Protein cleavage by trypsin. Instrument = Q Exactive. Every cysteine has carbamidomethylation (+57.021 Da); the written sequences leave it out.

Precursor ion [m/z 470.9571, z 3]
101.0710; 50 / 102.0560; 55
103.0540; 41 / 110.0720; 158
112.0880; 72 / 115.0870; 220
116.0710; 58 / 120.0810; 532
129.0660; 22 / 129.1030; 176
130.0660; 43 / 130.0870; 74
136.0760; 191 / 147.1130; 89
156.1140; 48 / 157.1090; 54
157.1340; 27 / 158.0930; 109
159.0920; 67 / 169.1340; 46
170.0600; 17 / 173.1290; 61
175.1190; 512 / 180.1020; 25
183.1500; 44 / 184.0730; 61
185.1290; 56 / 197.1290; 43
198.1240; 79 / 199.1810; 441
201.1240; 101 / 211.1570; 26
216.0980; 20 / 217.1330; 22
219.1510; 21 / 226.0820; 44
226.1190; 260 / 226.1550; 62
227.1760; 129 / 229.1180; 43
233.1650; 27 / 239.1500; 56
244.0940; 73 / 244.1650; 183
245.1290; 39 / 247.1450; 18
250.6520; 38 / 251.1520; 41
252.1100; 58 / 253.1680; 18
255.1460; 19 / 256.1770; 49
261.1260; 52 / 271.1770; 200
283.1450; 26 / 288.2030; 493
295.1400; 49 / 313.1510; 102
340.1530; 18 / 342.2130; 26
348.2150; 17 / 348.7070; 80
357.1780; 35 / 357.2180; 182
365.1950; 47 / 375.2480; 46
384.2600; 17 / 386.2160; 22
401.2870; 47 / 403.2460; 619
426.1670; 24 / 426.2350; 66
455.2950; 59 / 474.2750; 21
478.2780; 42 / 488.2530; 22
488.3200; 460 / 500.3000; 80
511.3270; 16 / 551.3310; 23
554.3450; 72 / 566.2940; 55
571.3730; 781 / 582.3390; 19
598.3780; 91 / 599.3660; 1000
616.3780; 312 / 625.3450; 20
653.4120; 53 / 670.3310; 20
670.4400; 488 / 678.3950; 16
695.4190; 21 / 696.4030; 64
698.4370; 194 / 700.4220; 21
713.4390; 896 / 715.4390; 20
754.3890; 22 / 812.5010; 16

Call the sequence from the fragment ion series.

With m/z 470.9571 and charge 3+, the precursor has a neutral mass of 1409.849 Da.

Here is the y series, read from the C-terminus and starting from water plus a proton (19.018):
y1 175.1190: +156.1012 = R
y2 288.2030: +113.0840 = L/I
y3 401.2870: +113.0840 = L/I
y4 488.3200: +87.0330 = S
y5 616.3780: +128.0580 = Q
y7 812.5010: +196.1230 = a gap that fits P + V (order open)
MH+ minus the last y ion: 598.36 = a stretch that the mass alone does not identify

b-ion series, N-terminus onward, starting at 1.007 (a proton):
b2 256.1770: +255.1697 = a gap that fits R + V (order open)
b3 403.2460: +147.0690 = F
b4 500.3000: +97.0540 = P
b5 599.3660: +99.0660 = V
b6 698.4370: +99.0710 = V

Between the cleavages of b 698.4370 and y 616.3780, by the precursor mass: 97.05 = P

So far the sequence reads [255.1697]FPVVPQSLLR, with masses in place of the unread parts. Leu and Ile weigh the same, so both are written L.

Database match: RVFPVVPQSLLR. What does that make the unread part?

255.1697 Da is RV, whose residues add up to 255.170.
Total: 1409.851 Da calculated, 1409.849 Da from the precursor.

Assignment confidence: 0.99
Annotation: b5+ (599.3660), a5+ (571.3730), b3+ (403.2460), b2-NH3++ (120.0810), y1+ (175.1190), y2+ (288.2030), a6+ (670.4400), y4+ (488.3200), LL-CO internal (199.1810), y5+ (616.3780), PQ internal (226.1190), y2-NH3+ (271.1770), b6+ (698.4370), y6++ (357.2180), LL internal (227.1760), y1-NH3+ (158.0930), PQS internal (313.1510), SL internal (201.1240), b4+ (500.3000), y6-NH3++ (348.7070), PQ-CO internal (198.1240), imm R-NH3 (112.0880), PQSL internal (426.2350), y6-NH3+ (696.4030), SL-CO internal (173.1290), b2-NH3+ (239.1500), y1-H2O+ (157.1090), imm Q (101.0710), PQS-H2O internal (295.1400), b2+ (256.1770), y3+ (401.2870), PV-CO internal (169.1340), a3+ (375.2480), PV internal (197.1290), FP internal (245.1290), b4++ (250.6520), FP-CO internal (217.1330), b3-NH3+ (386.2160), VF-CO internal (219.1510), y6-H2O+ (695.4190), QS internal (216.0980), b5-NH3+ (582.3390), VF internal (247.1450), y6-H2O++ (348.2150), y3-NH3+ (384.2600), y7+ (812.5010)